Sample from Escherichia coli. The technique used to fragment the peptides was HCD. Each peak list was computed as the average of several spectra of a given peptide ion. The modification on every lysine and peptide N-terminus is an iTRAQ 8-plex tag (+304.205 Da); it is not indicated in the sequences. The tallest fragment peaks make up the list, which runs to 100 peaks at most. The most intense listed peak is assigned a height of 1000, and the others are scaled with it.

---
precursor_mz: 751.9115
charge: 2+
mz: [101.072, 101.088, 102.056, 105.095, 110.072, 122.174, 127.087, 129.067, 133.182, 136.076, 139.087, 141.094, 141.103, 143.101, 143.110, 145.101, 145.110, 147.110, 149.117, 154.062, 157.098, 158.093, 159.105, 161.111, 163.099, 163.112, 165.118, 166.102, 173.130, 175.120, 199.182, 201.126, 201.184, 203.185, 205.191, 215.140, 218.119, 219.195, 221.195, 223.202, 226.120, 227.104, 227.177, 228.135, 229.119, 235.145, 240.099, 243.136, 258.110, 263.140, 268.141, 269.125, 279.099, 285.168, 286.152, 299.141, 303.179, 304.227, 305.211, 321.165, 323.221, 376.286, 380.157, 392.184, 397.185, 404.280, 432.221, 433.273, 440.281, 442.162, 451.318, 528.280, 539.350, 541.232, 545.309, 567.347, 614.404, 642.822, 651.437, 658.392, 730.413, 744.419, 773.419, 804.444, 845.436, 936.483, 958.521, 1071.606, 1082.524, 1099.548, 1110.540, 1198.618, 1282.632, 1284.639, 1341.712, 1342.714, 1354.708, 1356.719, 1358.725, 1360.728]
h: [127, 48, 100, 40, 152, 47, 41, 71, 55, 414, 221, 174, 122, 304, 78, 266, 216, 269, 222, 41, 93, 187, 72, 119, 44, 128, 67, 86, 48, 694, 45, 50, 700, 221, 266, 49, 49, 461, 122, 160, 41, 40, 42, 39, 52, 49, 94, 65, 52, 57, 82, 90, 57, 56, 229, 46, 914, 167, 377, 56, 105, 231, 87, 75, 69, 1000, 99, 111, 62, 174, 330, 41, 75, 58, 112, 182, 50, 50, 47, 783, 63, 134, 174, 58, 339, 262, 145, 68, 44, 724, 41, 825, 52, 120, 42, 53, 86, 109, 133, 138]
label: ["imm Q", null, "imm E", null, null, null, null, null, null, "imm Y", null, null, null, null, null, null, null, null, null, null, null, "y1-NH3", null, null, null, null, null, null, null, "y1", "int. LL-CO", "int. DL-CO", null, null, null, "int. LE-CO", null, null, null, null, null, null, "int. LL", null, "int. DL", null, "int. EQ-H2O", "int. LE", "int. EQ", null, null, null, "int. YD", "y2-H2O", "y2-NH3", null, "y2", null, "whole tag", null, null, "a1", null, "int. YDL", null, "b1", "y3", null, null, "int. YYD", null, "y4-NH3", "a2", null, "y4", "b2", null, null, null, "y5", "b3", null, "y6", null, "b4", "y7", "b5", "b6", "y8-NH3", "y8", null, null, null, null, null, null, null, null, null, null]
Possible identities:
1. VYYDLLEQR	99%
Mods: only the fixed ones
Chemical formula: C62[13C]7H107N16[15N]O20
Calculated monoisotopic mass: 1501.8083 Da
Cleavages seen: 8 of 8
From protein: 2-oxoglutarate dehydrogenase E1 component (sucA, P0AFG3)
Residues: 824-832